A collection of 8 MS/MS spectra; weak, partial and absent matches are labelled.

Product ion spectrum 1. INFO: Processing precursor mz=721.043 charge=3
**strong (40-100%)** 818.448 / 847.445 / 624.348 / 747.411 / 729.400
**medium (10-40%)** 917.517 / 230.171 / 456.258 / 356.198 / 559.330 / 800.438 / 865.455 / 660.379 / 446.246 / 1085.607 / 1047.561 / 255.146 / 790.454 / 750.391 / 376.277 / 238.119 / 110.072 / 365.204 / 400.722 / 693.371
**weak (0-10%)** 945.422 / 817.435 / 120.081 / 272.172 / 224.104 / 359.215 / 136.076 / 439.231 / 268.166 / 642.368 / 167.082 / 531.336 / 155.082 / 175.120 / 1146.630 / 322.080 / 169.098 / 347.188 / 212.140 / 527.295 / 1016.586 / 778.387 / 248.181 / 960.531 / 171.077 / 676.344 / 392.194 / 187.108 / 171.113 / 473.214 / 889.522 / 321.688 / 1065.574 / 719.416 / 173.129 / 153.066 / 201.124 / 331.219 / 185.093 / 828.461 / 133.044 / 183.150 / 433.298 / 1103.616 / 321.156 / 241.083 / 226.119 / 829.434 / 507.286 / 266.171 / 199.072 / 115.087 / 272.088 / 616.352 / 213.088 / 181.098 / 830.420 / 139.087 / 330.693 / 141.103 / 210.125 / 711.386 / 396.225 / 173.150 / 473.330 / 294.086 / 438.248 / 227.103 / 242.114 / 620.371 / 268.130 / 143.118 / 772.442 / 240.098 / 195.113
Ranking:
* [+229.1629]-ESITSAVVSLPGS[+79.9663]PAPSPR | 99%
Protein match: Formin-2 (Fmn2, Q9JL04)
Species: Mus musculus
Peak labels: b6 = 818.448, y9-H3PO4 = 847.445, y6 = 624.348, b5 = 747.411, b5-H2O = 729.400, b7 = 917.517, tag ion = 230.171, y4 = 456.258, b3 = 559.330, b6-H2O = 800.438, b4 = 660.379, b2 = 446.246, b9-H2O = 1085.607, y11-H3PO4 = 1047.561, y2-NH3 = 255.146, a6 = 790.454, y8-H3PO4 = 750.391, y7-H3PO4 = 693.371, y9 = 945.422, y2 = 272.172, b1 = 359.215, y4-NH3 = 439.231, internal LPG = 268.166, b4-H2O = 642.368, internal PS-H2O = 167.082, a3 = 531.336, internal PG = 155.082, y1 = 175.120, y12-H3PO4 = 1146.630, internal PGS[+79.9663] = 322.080, internal PA = 169.098, y7-H3PO4 2+ = 347.188, y5 = 527.295, b8 = 1016.586, y10-H3PO4 = 960.531, internal VS = 187.108, internal AV = 171.113, y9 2+ = 473.214, a7 = 889.522, a5 = 719.416, internal SI-CO = 173.129, internal SI = 201.124, a1 = 331.219, internal PS = 185.093, b9 = 1103.616, internal PA-CO = 141.103, y4-H2O = 438.248, internal AV-CO = 143.118

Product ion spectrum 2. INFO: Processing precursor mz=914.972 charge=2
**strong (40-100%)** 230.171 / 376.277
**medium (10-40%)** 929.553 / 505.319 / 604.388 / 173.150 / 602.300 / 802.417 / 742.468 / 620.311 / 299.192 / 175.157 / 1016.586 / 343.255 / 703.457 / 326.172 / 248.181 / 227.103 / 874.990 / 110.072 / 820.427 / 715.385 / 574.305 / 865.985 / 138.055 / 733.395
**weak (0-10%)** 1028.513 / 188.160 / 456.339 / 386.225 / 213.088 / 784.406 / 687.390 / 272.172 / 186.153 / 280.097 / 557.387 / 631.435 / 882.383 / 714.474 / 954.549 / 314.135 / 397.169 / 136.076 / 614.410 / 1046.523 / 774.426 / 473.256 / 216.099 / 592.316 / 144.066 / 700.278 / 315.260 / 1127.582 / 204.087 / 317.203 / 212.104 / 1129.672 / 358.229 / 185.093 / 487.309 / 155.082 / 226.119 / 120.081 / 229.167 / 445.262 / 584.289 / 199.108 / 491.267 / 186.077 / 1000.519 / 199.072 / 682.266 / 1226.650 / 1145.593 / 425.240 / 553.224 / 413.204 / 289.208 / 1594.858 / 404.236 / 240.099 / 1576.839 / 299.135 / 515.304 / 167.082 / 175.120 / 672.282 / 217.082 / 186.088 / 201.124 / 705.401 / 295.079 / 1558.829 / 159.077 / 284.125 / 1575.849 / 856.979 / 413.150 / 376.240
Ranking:
* [+229.1629]-S[+79.9663]SSELSPEVVEK[+229.1629] | 55%
* [+229.1629]-SSS[+79.9663]ELSPEVVEK[+229.1629] | 30%
* [+229.1629]-SS[+79.9663]SELSPEVVEK[+229.1629] | 15%
The peaks do not settle the modification site.
Protein match: Serine/arginine repetitive matrix protein 2 (Srrm2, Q8BTI8)
Species: Mus musculus
Peak labels, taking the likeliest candidate: tag ion = 230.171, y1 = 376.277, y6 = 929.553, y2 = 505.319, y3 = 604.388, b4-H3PO4 = 602.300, b6-H3PO4 = 802.417, y7 = 1016.586, y4 = 703.457, internal PEV = 326.172, b5-H3PO4 = 715.385, precursor-H3PO4 2+ = 865.985, b8-H3PO4 = 1028.513, b2-H3PO4 = 386.225, b6-H2O = 882.383, internal SPE = 314.135, b1 = 397.169, b3-H3PO4 = 473.256, b4 = 700.278, b9-H3PO4 = 1127.582, y8 = 1129.672, y2-H2O = 487.309, b4-H2O = 682.266, b10-H3PO4 = 1226.650, internal PEVV = 425.240, b3-H2O = 553.224, internal SPEV = 413.204, a4 = 672.282

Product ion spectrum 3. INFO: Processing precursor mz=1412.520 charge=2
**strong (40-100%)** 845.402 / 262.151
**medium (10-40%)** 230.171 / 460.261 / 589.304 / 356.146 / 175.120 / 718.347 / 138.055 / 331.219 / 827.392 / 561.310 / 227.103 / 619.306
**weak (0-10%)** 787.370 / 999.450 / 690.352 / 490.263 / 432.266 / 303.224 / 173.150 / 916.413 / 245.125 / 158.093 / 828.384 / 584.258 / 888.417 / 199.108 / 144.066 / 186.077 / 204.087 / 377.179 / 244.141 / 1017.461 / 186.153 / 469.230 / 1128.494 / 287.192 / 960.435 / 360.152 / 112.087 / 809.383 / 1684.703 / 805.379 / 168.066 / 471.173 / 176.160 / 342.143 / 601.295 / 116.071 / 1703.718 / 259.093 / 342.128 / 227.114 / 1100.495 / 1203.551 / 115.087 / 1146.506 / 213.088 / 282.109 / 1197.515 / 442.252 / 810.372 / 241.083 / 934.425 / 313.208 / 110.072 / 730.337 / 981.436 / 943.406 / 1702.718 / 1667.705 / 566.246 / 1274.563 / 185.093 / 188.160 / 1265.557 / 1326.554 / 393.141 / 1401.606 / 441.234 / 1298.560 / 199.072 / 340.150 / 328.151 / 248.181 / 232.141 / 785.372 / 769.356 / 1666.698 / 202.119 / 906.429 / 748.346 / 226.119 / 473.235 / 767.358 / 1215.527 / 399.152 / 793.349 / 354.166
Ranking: no reliable match

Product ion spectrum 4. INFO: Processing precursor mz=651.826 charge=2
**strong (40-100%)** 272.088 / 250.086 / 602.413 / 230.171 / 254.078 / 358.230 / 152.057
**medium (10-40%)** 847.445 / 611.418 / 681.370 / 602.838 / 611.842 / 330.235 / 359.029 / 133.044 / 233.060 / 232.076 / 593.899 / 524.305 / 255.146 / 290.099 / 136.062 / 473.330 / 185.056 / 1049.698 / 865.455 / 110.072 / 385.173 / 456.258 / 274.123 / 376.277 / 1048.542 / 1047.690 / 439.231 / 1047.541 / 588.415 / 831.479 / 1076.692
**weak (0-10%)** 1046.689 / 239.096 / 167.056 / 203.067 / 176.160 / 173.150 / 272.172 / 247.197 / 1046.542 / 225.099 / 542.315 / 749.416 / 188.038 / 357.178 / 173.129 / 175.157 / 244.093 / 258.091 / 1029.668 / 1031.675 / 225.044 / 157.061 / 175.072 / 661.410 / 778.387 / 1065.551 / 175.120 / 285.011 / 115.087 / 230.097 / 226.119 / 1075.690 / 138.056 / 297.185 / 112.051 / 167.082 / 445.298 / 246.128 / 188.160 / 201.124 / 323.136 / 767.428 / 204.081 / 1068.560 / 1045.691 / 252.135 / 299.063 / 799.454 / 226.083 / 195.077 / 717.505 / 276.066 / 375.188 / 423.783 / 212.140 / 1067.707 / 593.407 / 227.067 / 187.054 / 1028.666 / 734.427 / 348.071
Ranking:
* [+229.1629]-QPS[+79.9663]PQPSPR | 99%
Protein match: Serine/arginine repetitive matrix protein 2 (Srrm2, Q8BTI8)
Species: Mus musculus
Peak labels: tag ion = 230.171, b1 = 358.230, y8-H3PO4 = 847.445, y6 = 681.370, precursor-H3PO4 2+ = 602.838, a1 = 330.235, b3-H3PO4 = 524.305, y2-NH3 = 255.146, y4 = 456.258, y4-NH3 = 439.231, y2 = 272.172, b5-H3PO4 = 749.416, y1 = 175.120

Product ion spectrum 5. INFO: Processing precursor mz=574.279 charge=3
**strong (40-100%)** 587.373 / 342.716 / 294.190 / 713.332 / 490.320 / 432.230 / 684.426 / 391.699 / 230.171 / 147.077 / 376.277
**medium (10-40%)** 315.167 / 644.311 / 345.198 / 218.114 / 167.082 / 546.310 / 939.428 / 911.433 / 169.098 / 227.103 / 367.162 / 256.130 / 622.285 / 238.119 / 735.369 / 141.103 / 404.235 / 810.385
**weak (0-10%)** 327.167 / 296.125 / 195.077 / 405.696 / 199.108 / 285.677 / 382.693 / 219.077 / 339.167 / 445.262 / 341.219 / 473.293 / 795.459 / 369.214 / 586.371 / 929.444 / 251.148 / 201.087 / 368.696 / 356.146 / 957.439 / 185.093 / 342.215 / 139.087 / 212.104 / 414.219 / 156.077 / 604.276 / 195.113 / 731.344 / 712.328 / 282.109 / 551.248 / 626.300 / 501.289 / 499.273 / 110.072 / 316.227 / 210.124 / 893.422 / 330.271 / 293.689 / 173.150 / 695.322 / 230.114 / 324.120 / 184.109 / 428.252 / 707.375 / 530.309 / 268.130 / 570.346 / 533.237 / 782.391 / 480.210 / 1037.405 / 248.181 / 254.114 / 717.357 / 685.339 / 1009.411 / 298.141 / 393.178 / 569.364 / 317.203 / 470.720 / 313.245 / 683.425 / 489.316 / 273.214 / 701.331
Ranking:
* [+229.1629]-DSPDS[+79.9663]PEPPNK[+229.1629] | 99%
Protein match: Integrator complex subunit 13 (IntS13, Q8QZV7)
Species: Mus musculus
Peak labels: y3 = 587.373, y4 2+ = 342.716, y3 2+ = 294.190, b5-H3PO4 = 713.332, y2 = 490.320, b2 = 432.230, y4 = 684.426, tag ion = 230.171, y1 = 376.277, b4 = 644.311, b1 = 345.198, internal SP-H2O = 167.082, b7-H3PO4 = 939.428, internal PE = 227.103, a2 = 404.235, b6-H3PO4 = 810.385, internal PE-CO = 199.108, y3-NH3 2+ = 285.677, y2-NH3 = 473.293, y5-H2O = 795.459, internal SP = 185.093, internal PN = 212.104, b2-H2O = 414.219, internal PP = 195.113, b4-H2O = 626.300, a3 = 501.289, internal PN-CO = 184.109, y3-NH3 = 570.346, b7 = 1037.405, a7 = 1009.411, y3-H2O = 569.364, a1 = 317.203

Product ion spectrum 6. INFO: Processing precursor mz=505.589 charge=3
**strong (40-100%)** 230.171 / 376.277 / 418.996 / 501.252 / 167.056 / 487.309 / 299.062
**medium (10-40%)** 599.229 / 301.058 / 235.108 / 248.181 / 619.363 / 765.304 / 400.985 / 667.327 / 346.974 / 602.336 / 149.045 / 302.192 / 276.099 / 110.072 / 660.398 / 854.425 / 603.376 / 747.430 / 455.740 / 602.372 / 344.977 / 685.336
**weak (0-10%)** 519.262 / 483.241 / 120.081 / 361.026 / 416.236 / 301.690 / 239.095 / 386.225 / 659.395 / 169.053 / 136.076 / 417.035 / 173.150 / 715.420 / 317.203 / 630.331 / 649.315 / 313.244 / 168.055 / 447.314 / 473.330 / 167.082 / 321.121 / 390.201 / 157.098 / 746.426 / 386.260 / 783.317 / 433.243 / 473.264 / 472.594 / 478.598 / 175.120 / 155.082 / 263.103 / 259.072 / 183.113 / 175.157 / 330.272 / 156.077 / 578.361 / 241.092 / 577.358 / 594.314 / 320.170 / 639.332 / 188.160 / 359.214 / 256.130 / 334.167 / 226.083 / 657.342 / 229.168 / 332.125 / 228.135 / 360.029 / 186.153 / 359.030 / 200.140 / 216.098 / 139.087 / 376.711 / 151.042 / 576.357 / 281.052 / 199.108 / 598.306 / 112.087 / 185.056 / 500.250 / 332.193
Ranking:
* [+229.1629]-SS[+79.9663]DPSLNEK[+229.1629] | 98%
Protein match: Phosphatidylinositol-3,5-bisphosphate 3-phosphatase MTMR3 (Mtmr3, Q8K296)
Species: Mus musculus
Peak labels: tag ion = 230.171, y1 = 376.277, b3-H3PO4 = 501.252, y2-H2O = 487.309, b3 = 599.229, y3 = 619.363, b5-H2O = 765.304, y3-NH3 = 602.336, b5-H3PO4 = 685.336, b2-H3PO4 = 386.225, y4-NH3 = 715.420, b1 = 317.203, b5 = 783.317, b4-H3PO4 = 598.306

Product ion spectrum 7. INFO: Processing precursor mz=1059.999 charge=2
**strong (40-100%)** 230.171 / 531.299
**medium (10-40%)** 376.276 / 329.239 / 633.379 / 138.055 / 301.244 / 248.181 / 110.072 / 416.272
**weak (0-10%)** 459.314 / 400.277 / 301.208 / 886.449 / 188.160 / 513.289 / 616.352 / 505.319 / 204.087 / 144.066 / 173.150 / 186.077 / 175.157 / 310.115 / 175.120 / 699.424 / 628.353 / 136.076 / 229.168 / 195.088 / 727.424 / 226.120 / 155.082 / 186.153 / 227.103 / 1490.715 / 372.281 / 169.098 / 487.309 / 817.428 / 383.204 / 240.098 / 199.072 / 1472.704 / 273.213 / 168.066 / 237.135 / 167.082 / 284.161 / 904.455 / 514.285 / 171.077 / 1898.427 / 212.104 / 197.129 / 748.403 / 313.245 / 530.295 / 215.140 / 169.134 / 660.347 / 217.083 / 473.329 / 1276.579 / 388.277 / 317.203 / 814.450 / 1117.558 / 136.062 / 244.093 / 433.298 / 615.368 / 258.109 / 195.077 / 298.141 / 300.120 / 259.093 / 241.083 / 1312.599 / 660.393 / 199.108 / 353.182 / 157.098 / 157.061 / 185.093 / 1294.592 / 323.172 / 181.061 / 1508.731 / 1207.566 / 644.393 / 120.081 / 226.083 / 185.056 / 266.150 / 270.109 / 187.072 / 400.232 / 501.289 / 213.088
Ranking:
* [+229.1629]-VSDPVSSSESS[+79.9663]DQEK[+229.1629] | 55%
* [+229.1629]-VSDPVSSSES[+79.9663]SDQEK[+229.1629] | 40%
The peaks do not settle the modification site.
Protein match: Treacle protein (Tcof1, O08784)
Species: Mus musculus
Peak labels, taking the likeliest candidate: tag ion = 230.171, b3 = 531.299, y1 = 376.276, b1 = 329.239, y3 = 633.379, a1 = 301.244, b2 = 416.272, b3-H2O = 513.289, y3-NH3 = 616.352, y2 = 505.319, a5 = 699.424, b4 = 628.353, b5 = 727.424, y12-H3PO4 = 1490.715, y2-H2O = 487.309, y5-H3PO4 = 817.428, internal PVS = 284.161, y6-H3PO4 = 904.455, b3-H2O isotope = 514.285, y4 = 748.403, a2 = 388.277, b6 = 814.450, b9 = 1117.558, y3-H2O = 615.368, internal SDP = 300.120, y10-H3PO4 = 1294.592, y9-H3PO4 = 1207.566, internal PVS-H2O = 266.150

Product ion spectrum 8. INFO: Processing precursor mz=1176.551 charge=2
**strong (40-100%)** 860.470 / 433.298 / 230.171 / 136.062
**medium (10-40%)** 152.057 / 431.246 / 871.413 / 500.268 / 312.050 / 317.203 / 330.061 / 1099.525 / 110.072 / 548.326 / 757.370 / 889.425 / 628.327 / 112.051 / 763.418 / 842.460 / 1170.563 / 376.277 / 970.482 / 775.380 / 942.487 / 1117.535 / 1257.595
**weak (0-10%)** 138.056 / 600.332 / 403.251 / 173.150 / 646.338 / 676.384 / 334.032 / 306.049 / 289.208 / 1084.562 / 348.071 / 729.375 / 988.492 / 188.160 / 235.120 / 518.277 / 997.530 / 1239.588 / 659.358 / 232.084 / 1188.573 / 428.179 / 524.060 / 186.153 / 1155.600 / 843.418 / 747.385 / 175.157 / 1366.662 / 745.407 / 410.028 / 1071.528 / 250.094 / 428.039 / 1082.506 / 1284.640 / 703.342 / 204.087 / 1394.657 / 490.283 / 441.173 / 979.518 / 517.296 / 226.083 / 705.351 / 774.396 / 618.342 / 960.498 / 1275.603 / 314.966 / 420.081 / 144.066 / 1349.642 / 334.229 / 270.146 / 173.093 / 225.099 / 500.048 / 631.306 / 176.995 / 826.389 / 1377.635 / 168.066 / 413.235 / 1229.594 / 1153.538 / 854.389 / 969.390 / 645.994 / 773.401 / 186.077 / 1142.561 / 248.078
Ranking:
* [+229.1629]-SNS[+79.9663]QENVEASHPSQDGK[+229.1629] | 75%
* [+229.1629]-SNSQENVEAS[+79.9663]HPSQDGK[+229.1629] | 25%
The peaks do not settle the modification site.
Protein match: Amyloid-beta A4 precursor protein-binding family A member 1 (Apba1, B2RUJ5)
Species: Mus musculus
Peak labels, taking the likeliest candidate: y6 = 860.470, y2 = 433.298, tag ion = 230.171, b2 = 431.246, b6-H3PO4 = 871.413, b3-H3PO4 = 500.268, b1 = 317.203, b8-H3PO4 = 1099.525, H immonium = 110.072, y3 = 548.326, b5-H3PO4 = 757.370, b4-H3PO4 = 628.327, y5 = 763.418, y6-H2O = 842.460, b9-H3PO4 = 1170.563, y1 = 376.277, b7-H3PO4 = 970.482, b10-H3PO4 = 1257.595, a2 = 403.251, y4 = 676.384, a1 = 289.208, y8 = 1084.562, internal HP = 235.120, y7 = 997.530, y4-NH3 = 659.358, internal PSQD = 428.179, y9 = 1155.600, y5-H2O = 745.407, y10 = 1284.640, b11-H3PO4 = 1394.657, y7-H2O = 979.518, internal SH = 225.099, b2-H2O = 413.235, b6 = 969.390

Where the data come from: The sample was sourced from Mus musculus. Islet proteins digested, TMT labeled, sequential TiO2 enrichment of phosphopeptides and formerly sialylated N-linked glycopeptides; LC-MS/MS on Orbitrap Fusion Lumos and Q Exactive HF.